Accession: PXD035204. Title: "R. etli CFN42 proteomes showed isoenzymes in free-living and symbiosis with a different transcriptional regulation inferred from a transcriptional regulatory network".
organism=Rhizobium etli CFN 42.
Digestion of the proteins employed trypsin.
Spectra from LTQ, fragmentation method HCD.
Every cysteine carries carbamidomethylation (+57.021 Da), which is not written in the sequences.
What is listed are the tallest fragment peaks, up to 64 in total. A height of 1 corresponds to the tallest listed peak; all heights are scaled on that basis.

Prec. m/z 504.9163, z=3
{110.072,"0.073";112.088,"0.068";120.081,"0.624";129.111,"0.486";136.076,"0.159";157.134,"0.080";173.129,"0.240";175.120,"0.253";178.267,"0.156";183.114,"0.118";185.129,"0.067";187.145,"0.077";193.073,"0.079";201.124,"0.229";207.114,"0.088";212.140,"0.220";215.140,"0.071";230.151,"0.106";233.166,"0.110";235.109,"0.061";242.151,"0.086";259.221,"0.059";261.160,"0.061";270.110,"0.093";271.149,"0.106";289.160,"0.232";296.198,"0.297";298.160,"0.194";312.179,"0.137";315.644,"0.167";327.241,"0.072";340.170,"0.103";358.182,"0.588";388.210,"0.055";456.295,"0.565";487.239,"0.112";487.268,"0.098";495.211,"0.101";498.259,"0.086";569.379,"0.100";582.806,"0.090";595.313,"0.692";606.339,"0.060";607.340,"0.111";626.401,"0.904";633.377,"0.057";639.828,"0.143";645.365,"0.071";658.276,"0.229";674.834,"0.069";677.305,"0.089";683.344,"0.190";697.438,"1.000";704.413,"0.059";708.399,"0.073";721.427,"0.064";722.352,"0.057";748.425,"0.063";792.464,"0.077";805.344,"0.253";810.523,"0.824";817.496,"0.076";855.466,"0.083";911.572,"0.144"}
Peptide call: HGNWYFLPWHR
Posterior probability: 99%
Error: +4.0 ppm
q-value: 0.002
Protein's organism: Rhizobium etli
Precursor neutral mass: 1511.727 Da
Termini: one end was not made by the enzyme
Order not shown by the fragments: H1-W4
Fragment ions: 595.313: y4 | 120.081: immonium F | 175.120: y1 | 805.344: b6 | 658.276: b5 | 298.160: y4²⁺ | 136.076: immonium Y | 312.179: y2 | 495.211: b4 | 498.259: y3 | 855.466: y6 | 110.072: immonium H | 708.399: y5 | 112.088: immonium R-NH3